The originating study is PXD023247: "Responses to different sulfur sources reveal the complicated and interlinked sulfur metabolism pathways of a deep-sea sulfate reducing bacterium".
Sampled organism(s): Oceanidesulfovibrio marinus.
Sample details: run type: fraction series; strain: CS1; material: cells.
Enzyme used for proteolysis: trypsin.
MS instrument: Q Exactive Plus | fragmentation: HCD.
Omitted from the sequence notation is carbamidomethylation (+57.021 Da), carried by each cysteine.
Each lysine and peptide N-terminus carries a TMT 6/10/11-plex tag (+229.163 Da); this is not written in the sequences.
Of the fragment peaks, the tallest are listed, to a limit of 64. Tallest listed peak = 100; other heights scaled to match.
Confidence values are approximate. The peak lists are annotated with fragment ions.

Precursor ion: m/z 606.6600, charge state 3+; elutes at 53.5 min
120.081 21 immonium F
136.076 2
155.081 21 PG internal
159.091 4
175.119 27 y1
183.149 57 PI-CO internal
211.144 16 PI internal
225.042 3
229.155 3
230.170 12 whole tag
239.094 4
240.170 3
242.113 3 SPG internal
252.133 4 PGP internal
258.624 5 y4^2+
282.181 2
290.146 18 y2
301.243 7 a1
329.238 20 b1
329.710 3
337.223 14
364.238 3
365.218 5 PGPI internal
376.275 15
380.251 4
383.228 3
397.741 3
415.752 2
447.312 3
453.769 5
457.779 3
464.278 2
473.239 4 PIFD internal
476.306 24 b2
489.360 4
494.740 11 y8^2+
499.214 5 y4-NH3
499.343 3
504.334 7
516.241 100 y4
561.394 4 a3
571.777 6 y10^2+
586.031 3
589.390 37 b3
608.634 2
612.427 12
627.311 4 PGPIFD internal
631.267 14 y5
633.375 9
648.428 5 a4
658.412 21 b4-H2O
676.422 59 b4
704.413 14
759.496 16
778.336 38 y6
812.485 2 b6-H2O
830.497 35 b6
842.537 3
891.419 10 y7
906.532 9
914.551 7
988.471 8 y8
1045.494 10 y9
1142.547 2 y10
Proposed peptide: VFLSPGPIFDPEDR
Match probability: 0.99
Modified residues: only the fixed ones
Elemental formula: C82[13C]4H129N18[15N]O24
Calculated mass: 1816.9562 Da
Matched intensity: 79%
Bonds covered: 12 of 13
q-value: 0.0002
Organism: Oceanidesulfovibrio marinus
Precursor neutral mass: 1816.958 Da
Order not fixed by the main ion series: P11-E12
Probable co-eluting peptide: LVGIFM(ox)PLAEQK/3 at m/z 607.36, with y1 at 376.275, b3 at 499.343, y2 at 504.334, b4 at 612.427, y3 at 633.375, y4 at 704.413, b5 at 759.496, b6 at 906.532, y6 at 914.551